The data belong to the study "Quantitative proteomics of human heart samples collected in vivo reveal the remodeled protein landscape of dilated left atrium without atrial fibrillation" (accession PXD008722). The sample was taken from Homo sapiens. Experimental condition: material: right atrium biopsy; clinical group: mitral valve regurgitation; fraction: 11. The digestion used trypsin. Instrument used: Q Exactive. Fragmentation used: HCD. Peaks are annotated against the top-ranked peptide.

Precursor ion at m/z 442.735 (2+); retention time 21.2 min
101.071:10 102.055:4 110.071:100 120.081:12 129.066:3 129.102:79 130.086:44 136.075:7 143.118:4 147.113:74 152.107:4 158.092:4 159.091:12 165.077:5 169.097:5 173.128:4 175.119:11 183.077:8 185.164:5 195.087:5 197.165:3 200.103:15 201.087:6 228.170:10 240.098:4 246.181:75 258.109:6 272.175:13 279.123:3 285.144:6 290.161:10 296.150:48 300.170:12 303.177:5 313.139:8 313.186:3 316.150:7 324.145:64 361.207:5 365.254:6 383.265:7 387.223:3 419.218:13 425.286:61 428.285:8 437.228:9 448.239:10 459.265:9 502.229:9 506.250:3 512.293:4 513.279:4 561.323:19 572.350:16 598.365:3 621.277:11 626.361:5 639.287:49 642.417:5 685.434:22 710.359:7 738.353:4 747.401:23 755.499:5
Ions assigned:
| m/z | ion |
|---|---|
| 110.071 | imm(H) |
| 129.102 | y1-H2O |
| 130.086 | y1-NH3 |
| 147.113 | y1 |
| 159.091 | imm(W) |
| 228.170 | y2-H2O |
| 246.181 | y2 |
| 272.175 | internal-WL-CO |
| 296.150 | a2 |
| 300.170 | internal-WL |
| 316.150 | internal-LSD |
| 324.145 | b2 |
| 361.207 | y3 |
| 419.218 | b3-H2O |
| 437.228 | b3 |
| 448.239 | y4 |
| 502.229 | internal-WLSD |
| 506.250 | b4-H2O |
| 561.323 | y5 |
| 621.277 | b5-H2O |
| 639.287 | b5 |
| 710.359 | a6 |
| 738.353 | b6 |
| 747.401 | y6 |
Top candidate: HWLSDVK - 0.99
PTMs: none
Chemical formula: C41H61N11O11
Calculated mass: 883.4552 Da
Bond coverage: 6 of 6
Protein: Microtubule-actin cross-linking factor 1, isoforms 1/2/3/4/5 (MACF1, Q9UPN3)
Residues: 1202-1208
Species: Homo sapiens
Another precursor seems to contribute: AQLLVQGR/2 at m/z 442.77, with y1 175.119, b2 200.103, b3 313.186, y4 459.265, y5 572.350, y6 685.434